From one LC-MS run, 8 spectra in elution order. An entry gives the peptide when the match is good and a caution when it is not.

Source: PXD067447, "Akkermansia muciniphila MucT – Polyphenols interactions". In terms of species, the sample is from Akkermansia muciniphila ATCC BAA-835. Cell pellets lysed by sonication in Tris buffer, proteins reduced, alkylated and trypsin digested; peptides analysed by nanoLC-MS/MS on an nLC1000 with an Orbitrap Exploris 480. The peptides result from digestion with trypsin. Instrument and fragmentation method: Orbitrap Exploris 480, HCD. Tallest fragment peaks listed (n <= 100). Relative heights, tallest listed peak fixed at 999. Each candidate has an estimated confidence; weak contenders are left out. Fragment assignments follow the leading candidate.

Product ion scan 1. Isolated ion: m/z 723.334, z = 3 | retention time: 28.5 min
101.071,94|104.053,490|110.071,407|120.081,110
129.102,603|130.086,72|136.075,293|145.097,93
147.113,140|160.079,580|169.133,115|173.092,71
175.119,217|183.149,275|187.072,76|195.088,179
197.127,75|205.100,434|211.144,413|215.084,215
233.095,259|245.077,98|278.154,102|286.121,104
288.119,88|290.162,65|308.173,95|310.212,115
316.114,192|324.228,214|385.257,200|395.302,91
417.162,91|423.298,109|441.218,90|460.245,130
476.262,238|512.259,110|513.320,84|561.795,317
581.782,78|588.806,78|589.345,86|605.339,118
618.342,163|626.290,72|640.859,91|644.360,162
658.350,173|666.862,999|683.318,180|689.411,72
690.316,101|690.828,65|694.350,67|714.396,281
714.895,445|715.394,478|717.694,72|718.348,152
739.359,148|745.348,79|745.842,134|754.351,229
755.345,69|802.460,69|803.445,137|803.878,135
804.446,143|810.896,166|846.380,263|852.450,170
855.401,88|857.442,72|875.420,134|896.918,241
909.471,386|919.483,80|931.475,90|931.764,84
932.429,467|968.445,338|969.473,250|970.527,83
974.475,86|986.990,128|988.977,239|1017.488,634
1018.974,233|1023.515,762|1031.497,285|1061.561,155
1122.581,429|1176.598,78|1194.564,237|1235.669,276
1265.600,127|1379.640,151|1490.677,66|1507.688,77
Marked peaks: 147.113 y1, 278.154 y2, 441.218 y3, 626.290 y5, 683.318 y6, 846.380 y7, 974.475 y8, 1031.497 y9, 1194.564 y10, 1265.600 y11, 1379.640 y12, 690.316 y12++, 1507.688 y13, 754.351 y13++, 810.896 y14++, 875.420 y15++, 968.445 y17++, 1018.974 y18++, 233.095 b2, 129.102 y1-H2O, 130.086 y1-NH3, 1490.677 y13-NH3, 745.842 y13-NH3++, 215.084 b2-H2O, 286.121 b3-H2O, 205.100 a2, 288.119 int(TAD), 316.114 int(ADE), 417.162 int(TADE), 101.071 imm Q, 104.053 imm M, 136.075 imm Y
Rank 1: MTADEIQNAYGKYGGQYMK (secure)
Modified residues: none
Elemental formula: C94H142N24O31S2
Explained intensity: 31%

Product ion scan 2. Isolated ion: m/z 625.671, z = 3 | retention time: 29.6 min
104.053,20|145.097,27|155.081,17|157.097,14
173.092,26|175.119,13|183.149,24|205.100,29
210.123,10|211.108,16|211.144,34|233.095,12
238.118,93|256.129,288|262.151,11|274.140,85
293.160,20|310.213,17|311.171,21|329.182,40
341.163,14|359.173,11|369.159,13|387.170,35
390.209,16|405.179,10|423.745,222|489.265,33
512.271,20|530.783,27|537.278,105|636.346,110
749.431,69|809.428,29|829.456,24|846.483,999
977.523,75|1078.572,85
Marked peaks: 175.119 y1, 809.428 y13++
Rank 1: SGLSSLTEEEREILRR (uncertain)
Likely co-fragmented peptide: ATTMPLVFQSR (2+), giving 173.092 b2, 262.151 y2, 274.140 b3, 390.209 y3, 405.179 b4, 537.278 y4, 636.346 y5, 749.431 y6, 846.483 y7, 977.523 y8, 1078.572 y9

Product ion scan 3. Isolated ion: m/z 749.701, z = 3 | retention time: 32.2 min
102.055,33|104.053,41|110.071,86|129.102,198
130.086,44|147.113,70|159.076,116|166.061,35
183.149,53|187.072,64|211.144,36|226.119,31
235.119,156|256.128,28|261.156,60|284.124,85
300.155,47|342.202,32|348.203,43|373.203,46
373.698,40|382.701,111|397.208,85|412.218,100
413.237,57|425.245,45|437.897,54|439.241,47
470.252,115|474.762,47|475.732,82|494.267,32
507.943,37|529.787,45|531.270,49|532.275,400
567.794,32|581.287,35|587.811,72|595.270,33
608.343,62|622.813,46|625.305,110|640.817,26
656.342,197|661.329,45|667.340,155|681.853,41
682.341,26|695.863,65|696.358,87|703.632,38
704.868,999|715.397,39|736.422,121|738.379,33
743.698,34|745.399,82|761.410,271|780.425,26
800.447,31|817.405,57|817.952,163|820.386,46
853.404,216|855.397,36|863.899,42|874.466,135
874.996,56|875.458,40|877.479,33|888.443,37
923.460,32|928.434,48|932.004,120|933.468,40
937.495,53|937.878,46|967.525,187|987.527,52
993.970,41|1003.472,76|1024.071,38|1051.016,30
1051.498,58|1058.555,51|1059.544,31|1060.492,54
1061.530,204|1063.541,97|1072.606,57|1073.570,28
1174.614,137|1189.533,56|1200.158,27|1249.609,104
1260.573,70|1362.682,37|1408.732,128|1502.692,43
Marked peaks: 147.113 y1, 261.156 y2, 608.343 y5, 745.399 y6, 373.203 y6++, 987.527 y8, 494.267 y8++, 1058.555 y9, 529.787 y9++, 622.813 y11++, 817.405 b7, 888.443 b8, 1003.472 b9, 1060.492 b10, 1189.533 b11, 595.270 b11++, 1260.573 b12, 1502.692 b14, 820.386 b15++, 863.899 b16++, 993.970 b18++, 129.102 y1-H2O, 130.086 y1-NH3, 928.434 b17-H2O++, 743.698 prec-H2O+++, 102.055 imm E, 104.053 imm M, 110.071 imm H
Rank 1: MMERLGVADGEALEHSFLNK (secure)
Modified residues: none
Elemental formula: C96H155N27O31S2
Explained intensity: 19%
Likely co-fragmented peptide: DAPGEKPSAPIADLILPHLGANTREANTK (4+), giving 187.072 b2, 284.124 b3, 853.404 b9, 1061.530 y10, 1063.541 b11, 1174.614 y11, 1249.609 b13, 1408.732 y13

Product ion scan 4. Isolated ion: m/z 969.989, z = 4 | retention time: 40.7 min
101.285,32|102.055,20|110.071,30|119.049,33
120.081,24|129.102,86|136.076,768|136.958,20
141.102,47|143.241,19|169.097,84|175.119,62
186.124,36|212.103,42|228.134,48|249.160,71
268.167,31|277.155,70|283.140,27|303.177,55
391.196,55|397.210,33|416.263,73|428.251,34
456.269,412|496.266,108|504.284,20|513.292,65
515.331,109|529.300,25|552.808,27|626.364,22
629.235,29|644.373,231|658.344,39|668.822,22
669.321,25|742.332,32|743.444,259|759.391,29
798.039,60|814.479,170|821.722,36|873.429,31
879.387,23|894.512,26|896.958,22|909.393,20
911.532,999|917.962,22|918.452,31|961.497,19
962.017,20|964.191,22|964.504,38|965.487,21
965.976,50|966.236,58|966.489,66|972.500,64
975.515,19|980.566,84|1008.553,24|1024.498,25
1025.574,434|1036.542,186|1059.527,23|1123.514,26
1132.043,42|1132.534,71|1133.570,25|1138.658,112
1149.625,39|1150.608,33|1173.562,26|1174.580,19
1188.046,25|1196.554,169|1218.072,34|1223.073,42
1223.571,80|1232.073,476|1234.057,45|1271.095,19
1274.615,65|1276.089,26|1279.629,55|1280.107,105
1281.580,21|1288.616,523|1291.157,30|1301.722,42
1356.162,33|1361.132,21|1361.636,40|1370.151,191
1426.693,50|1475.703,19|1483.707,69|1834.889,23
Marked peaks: 175.119 y1, 303.177 y2, 416.263 y3, 515.331 y4, 644.373 y5, 743.444 y6, 814.479 y7, 911.532 y8, 456.269 y8++, 1025.574 y9, 513.292 y9++, 1138.658 y10, 1301.722 y11, 428.251 b4, 529.300 b5, 658.344 b6, 759.391 b7, 873.429 b8, 972.500 b9, 1059.527 b10, 1173.562 b11, 668.822 b12++, 1483.707 b13, 1834.889 b16, 917.962 b16++, 966.489 b17++, 1132.043 b20++, 1196.554 b21++, 798.039 b21+++, 1232.073 b22++, 821.722 b22+++, 1288.616 b23++, 1370.151 b24++, 1426.693 b25++, 626.364 y5-H2O, 894.512 y8-NH3, 1008.553 y9-NH3, 504.284 y9-H2O++, 964.504 y17-H2O++, 141.102 b3-H2O++, 1123.514 b20-NH3++, 1188.046 b21-NH3++, 1223.073 b22-H2O++, 1223.571 b22-NH3++, 1280.107 b23-NH3++, 1361.132 b24-H2O++, 1361.636 b24-NH3++, 965.487 prec-H2O++++, 169.097 int(PA), 186.124 int(GK), 212.103 int(NP), 228.134 int(LN), 249.160 int(LY-CO), 268.167 int(PAV), 277.155 int(LY), 283.140 int(NPA), 391.196 int(YLN), 397.210 int(PAVE), 102.055 imm E, 110.071 imm H, 120.081 imm F, 136.076 imm Y, 669.321 b12++ isotope, 1132.534 b20++ isotope
Rank 1: LGKETETNVSNYFTLHPDSEEALYLNPAVEVLQR (secure)
Modified residues: none
Elemental formula: C172H266N44O58
Explained intensity: 83%

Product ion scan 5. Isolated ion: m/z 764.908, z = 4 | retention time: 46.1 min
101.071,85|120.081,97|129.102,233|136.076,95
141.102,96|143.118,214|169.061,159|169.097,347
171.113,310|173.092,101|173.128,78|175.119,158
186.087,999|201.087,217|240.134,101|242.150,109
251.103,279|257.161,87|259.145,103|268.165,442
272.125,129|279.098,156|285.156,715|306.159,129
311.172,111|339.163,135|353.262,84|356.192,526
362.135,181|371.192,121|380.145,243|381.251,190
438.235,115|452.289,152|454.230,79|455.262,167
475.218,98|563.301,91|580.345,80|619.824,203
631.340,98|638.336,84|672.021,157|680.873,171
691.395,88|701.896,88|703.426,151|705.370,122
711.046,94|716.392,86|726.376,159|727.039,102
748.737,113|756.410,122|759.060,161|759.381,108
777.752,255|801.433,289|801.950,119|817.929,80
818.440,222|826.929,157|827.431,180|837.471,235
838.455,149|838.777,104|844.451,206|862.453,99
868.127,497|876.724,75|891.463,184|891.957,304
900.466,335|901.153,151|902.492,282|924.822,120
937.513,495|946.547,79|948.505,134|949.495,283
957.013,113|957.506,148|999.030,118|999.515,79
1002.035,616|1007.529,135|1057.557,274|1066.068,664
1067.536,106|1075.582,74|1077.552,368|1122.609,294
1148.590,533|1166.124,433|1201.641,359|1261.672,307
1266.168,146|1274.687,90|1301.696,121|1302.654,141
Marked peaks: 175.119 y1, 306.159 y2, 563.301 y4, 691.395 y5, 946.547 y8, 1075.582 y9, 1274.687 y11, 701.896 y12++, 801.950 y14++, 837.471 y15++, 937.513 y17++, 1002.035 y18++, 1066.068 y19++, 711.046 y19+++, 1122.609 y20++, 748.737 y20+++, 1166.124 y21++, 777.752 y21+++, 1201.641 y22++, 801.433 y22+++, 1266.168 y23++, 844.451 y23+++, 1301.696 y24++, 868.127 y24+++, 901.153 y25+++, 924.822 y26+++, 186.087 b2, 285.156 b3, 356.192 b4, 455.262 b5, 726.376 b8, 891.957 b18++, 1057.557 y19-NH3++, 169.061 b2-NH3, 339.163 b4-NH3, 438.235 b5-NH3, 257.161 a3, 143.118 int(VA-CO), 171.113 int(VA), 173.092 int(AE-CO), 201.087 int(AE), 242.150 int(LQ), 272.125 int(AEA), 371.192 int(LQE), 101.071 imm Q
Rank 1: ANVAVAEASLQEAEASLKQAEAALKKEMR (secure)
Modified residues: none
Elemental formula: C129H222N38O45S
Explained intensity: 54%

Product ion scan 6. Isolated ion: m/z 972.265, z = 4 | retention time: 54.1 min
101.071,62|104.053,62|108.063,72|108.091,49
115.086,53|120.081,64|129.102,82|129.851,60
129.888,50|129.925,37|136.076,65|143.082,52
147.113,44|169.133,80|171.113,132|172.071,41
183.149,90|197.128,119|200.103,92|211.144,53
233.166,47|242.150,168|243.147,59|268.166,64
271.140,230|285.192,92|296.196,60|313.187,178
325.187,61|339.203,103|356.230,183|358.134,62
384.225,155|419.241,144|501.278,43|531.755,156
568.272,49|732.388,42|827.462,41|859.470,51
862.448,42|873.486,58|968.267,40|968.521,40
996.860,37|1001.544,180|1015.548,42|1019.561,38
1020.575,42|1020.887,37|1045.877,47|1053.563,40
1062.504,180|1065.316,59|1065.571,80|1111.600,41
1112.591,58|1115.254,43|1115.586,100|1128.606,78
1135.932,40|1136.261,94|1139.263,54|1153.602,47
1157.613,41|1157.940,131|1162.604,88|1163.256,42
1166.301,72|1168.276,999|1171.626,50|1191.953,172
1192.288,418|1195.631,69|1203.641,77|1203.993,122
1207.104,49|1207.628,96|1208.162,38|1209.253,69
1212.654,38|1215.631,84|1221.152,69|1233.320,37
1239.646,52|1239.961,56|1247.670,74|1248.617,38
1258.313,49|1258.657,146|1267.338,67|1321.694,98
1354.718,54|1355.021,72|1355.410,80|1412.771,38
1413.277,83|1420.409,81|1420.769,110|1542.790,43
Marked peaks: 419.241 y3, 862.448 y8, 1062.504 y10, 531.755 y10++, 1135.932 y31+++, 1168.276 y32+++, 1191.953 y33+++, 1215.631 y34+++, 1258.313 y36+++, 171.113 b2, 242.150 b3, 313.187 b4, 384.225 b5, 1412.771 b27++, 1354.718 b26-NH3++, 285.192 a4, 356.230 a5, 200.103 int(GAA), 271.140 int(GAAA), 101.071 imm Q, 104.053 imm M, 120.081 imm F, 1136.261 y31+++ isotope, 1192.288 y33+++ isotope, 1258.657 y36+++ isotope, 1413.277 b27++ isotope
Rank 1: LGAAAPTGLFWGTRTLLQMLRQTPGSVPCGTAVDFPR (probable)
Modified residues: none
Elemental formula: C174H277N49O48S2
Explained intensity: 47%

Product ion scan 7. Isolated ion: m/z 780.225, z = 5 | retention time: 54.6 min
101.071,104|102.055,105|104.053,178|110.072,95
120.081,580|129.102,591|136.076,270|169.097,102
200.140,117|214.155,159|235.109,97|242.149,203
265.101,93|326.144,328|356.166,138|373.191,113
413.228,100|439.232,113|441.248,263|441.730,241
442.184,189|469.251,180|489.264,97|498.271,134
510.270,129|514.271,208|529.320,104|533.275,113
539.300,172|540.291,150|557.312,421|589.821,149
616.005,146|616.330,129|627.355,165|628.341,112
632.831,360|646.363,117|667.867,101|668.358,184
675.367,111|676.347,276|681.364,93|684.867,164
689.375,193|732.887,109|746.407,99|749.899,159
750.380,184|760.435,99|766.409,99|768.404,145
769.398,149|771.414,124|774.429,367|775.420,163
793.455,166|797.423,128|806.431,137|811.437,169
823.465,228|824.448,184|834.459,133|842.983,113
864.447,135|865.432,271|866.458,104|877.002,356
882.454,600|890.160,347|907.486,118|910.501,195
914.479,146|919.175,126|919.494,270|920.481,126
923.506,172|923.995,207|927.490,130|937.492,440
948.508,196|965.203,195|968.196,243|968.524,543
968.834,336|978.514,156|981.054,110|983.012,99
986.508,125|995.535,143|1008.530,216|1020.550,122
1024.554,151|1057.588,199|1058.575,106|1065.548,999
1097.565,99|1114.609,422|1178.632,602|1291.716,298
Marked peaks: 413.228 y3, 514.271 y4, 627.355 y5, 774.429 y6, 937.492 y7, 469.251 y7++, 1008.530 y8, 1065.548 y9, 533.275 y9++, 1178.632 y10, 589.821 y10++, 1291.716 y11, 646.363 y11++, 824.448 y14++, 923.506 y16++, 616.005 y16+++, 1114.609 y20++, 890.160 y25+++, 919.175 y26+++, 968.196 y27+++, 242.149 b2, 373.191 b3, 557.312 b5, 768.404 b7, 882.454 b8, 995.535 b9, 919.494 y7-H2O, 866.458 y15-NH3++, 914.479 y16-H2O++, 356.166 b3-NH3, 539.300 b5-H2O, 540.291 b5-NH3, 864.447 b8-H2O, 865.432 b8-NH3, 978.514 b9-NH3, 101.071 a1, 214.155 a2, 529.320 a5, 169.097 int(AP), 235.109 int(FS), 326.144 int(PNN), 439.232 int(PNNI), 441.248 int(PASGK), 668.358 int(PTQDII), 104.053 imm M, 110.072 imm H, 120.081 imm F, 136.076 imm Y, 968.524 y27+++ isotope
Rank 1: QLMLAPNNIFSPASGKPIATPTQDIILGAYFLTHTR (secure)
Modified residues: none
Elemental formula: C178H282N46O50S
Explained intensity: 59%

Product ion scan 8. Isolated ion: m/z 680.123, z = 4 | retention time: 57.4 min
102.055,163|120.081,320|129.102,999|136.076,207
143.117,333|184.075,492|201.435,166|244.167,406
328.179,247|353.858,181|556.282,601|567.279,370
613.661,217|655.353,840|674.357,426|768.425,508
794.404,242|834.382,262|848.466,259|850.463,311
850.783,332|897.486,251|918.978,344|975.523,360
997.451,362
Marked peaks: 244.167 y2, 834.382 y8, 997.451 y9, 918.978 y17++, 975.523 y18++, 556.282 b5, 655.353 b6, 328.179 b6++, 768.425 b7, 129.102 y1-H2O, 102.055 imm E, 136.076 imm Y
Rank 1: RGDNLVIIADGKNKILYTTDGSEPK (probable)
Modified residues: none
Elemental formula: C118H197N33O40
Explained intensity: 58%